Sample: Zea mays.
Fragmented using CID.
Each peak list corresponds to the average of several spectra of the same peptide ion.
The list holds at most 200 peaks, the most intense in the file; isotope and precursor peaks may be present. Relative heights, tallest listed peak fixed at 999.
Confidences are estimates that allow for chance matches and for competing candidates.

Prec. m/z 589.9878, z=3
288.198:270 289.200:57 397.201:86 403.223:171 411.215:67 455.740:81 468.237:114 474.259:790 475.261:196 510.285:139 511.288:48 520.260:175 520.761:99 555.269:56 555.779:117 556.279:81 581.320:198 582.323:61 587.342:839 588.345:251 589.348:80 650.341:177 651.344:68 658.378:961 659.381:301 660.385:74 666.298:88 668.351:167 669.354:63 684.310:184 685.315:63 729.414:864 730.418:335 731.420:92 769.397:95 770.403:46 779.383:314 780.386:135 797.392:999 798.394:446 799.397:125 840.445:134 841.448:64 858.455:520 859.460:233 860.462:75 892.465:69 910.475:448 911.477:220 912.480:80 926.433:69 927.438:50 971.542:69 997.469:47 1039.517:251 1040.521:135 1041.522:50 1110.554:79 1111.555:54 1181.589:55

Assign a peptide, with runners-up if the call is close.
IPAEVASEIEAAIADLR
Probability correct: 0.99

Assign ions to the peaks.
[(797.392, "b8"), (658.378, "y6"), (729.414, "y7"), (587.342, "y5"), (474.259, "y4"), (858.455, "y8"), (910.475, "b9"), (798.394, "b8 isotope"), (730.418, "y7 isotope"), (659.381, "y6 isotope"), (288.198, "y2"), (1039.517, "b10"), (588.345, "y5 isotope"), (859.460, "y8 isotope"), (911.477, "b9 isotope"), (581.320, "b6"), (475.261, "y4 isotope"), (650.341, "b7-H2O"), (403.223, "y3"), (668.351, "b7"), (510.285, "b5"), (1040.521, "b10 isotope"), (840.445, "y8-H2O"), (799.397, "b8 2nd isotope"), (468.237, "internal PAEVA"), (769.397, "a8"), (731.420, "y7 2nd isotope"), (397.201, "internal PAEV"), (589.348, "y5 2nd isotope"), (912.480, "b9 2nd isotope"), (1110.554, "b11"), (860.462, "y8 2nd isotope"), (660.385, "y6 2nd isotope"), (892.465, "b9-H2O"), (971.542, "y9"), (651.344, "b7-H2O isotope"), (411.215, "b4"), (841.448, "y8-H2O isotope"), (669.354, "b7 isotope"), (582.323, "b6 isotope"), (289.200, "y2 isotope"), (555.269, "internal PAEVAS"), (1181.589, "b12"), (1111.555, "b11 isotope"), (1041.522, "b10 2nd isotope"), (511.288, "b5 isotope"), (770.403, "a8 isotope")]

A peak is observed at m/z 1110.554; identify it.
The ion observed at m/z 1110.554 is b11. It represents the first 11 residues (IPAEVASEIEA), charge 1+.

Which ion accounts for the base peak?
The peak at m/z 797.392 is the ion b8, which here means the first 8 residues (IPAEVASE), charge 1+.

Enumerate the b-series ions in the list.
b4, b5, b6, b7, b8, b9, b10, b11 and b12.

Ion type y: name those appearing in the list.
y2, y3, y4, y5, y6, y7, y8 and y9.